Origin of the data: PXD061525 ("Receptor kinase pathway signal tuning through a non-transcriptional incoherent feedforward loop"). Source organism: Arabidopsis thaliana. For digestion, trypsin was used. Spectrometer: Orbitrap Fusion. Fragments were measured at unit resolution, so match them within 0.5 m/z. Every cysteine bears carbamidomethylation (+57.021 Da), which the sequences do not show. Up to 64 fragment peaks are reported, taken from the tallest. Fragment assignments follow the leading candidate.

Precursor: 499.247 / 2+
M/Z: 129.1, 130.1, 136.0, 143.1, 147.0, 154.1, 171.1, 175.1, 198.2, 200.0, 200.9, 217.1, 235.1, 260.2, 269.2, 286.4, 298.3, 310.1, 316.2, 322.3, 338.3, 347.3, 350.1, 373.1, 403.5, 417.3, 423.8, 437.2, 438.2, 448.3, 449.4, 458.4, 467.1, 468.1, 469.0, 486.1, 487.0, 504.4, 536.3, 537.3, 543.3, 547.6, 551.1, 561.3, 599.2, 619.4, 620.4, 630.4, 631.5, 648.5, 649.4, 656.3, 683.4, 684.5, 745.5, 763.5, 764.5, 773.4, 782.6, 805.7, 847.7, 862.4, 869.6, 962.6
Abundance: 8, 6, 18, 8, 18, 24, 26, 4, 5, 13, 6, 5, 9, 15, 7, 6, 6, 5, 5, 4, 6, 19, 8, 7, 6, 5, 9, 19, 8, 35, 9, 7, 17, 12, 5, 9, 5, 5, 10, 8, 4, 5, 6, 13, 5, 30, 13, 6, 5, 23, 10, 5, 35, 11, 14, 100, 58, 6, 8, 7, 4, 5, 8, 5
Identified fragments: 129.1 y1-H2O, 147.0 y1, 217.1 b2-H2O, 235.1 b2, 260.2 y2, 347.3 y3, 350.1 b3, 437.2 b4, 438.2 b4 M+1, 448.3 y4, 449.4 y4 M+1, 543.3 y5-H2O, 561.3 y5, 630.4 y6-H2O, 648.5 y6, 649.4 y6 M+1, 745.5 y7-H2O, 763.5 y7, 764.5 y7 M+1
What it could be:
* SM[Oxidation]DSLTSIK (almost certain, 99%)
Molecular formula: C40H72N10O17S | Bonds covered: 7 of 8 | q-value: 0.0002